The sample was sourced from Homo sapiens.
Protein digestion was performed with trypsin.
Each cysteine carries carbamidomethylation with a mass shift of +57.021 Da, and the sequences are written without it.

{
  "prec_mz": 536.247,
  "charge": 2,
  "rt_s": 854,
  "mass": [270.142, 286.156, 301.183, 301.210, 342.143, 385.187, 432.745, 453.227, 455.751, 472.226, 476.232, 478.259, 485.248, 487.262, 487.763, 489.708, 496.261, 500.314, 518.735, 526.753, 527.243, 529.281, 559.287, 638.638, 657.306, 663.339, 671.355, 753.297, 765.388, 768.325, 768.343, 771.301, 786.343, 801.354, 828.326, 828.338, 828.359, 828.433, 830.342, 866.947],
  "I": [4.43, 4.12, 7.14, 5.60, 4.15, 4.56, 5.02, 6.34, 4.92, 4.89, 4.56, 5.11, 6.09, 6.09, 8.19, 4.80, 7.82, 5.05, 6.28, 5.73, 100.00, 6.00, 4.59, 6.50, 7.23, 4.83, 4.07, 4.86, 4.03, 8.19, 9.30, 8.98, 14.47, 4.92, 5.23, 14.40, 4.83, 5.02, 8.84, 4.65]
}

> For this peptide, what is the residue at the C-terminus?
Lysine (K)

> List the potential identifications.
ERELY(ph)GPK, probability 0.98

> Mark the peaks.
b2 at 286.156, y3 at 301.183, parent-98^2 at 487.262, parent-18^2 at 527.243, y5 at 657.306, b5-18 at 753.297, y6-18 at 768.325, b5 at 771.301, y6 at 786.343, b6 at 828.326

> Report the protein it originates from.
Chromobox protein homolog 6 (CBX6, O95503), residues 63 to 70.

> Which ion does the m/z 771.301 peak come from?
The identity of the m/z 771.301 peak is b5: the first 5 residues (ERELY), charge 1+.

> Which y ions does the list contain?
y3, y5 and y6.

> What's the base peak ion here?
It is parent-18^2 at m/z 527.243: the whole peptide after loss of water.